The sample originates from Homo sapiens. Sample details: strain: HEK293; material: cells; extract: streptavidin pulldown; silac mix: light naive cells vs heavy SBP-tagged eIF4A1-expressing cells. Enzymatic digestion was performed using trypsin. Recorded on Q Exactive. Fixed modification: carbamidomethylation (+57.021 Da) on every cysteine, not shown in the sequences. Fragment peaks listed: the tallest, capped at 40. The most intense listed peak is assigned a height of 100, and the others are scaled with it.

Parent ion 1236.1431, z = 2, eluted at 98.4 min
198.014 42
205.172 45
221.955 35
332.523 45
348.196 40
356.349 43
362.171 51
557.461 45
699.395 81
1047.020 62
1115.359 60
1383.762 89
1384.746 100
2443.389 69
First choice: VFDWIEANLSEQQIVSNTLVR[Label:13C(6)15N(4)]
How sure: toss-up
Other contenders: none close
Assignments: 699.395 (y6), 1383.762 (y12), 362.171 (b3)